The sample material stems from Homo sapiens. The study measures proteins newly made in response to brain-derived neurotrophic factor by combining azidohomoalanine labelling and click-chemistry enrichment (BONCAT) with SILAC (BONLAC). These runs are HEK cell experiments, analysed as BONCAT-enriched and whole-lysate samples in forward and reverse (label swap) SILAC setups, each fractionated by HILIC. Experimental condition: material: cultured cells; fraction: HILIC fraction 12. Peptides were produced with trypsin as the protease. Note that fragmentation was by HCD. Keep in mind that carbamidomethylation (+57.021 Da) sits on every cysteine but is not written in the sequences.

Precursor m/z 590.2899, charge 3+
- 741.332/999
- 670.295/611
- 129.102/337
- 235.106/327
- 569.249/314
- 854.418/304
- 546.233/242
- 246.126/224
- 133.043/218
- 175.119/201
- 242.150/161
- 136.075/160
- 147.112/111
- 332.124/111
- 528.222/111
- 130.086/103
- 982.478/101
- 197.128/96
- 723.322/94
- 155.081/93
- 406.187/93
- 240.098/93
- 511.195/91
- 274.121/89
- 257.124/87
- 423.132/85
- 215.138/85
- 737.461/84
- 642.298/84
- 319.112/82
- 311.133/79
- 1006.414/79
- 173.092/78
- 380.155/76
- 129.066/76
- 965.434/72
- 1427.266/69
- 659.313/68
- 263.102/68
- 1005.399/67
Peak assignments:
  175.119 y1 +R
  406.187 y3 +CA
  569.249 y4 +Y
  670.295 y5 +T
  741.332 y6 +A
  854.418 y7 +L
  982.478 y8 +Q
  546.233 b5
  659.313 b6 +I
  723.322 y6-H2O
  311.133 b3-NH3
  528.222 b5-H2O
  642.298 b6-NH3
  155.081 int(AT-H2O)
  173.092 int(AT)
  242.150 int(IQ)
  257.124 int(QQ)
  133.043 immonium C(cam)
  136.075 immonium Y
Top candidate: QAQSMIQQLATYCAR (95%)
Precursor mass error: +4.7 ppm; Cleavages seen: 9 of 14; From protein: Probable ATP-dependent RNA helicase DDX56 (DDX56, Q9NY93); Protein's organism: Homo sapiens; Precursor neutral mass: 1767.848 Da; Order taken from the database: Q1-M5, C13-A14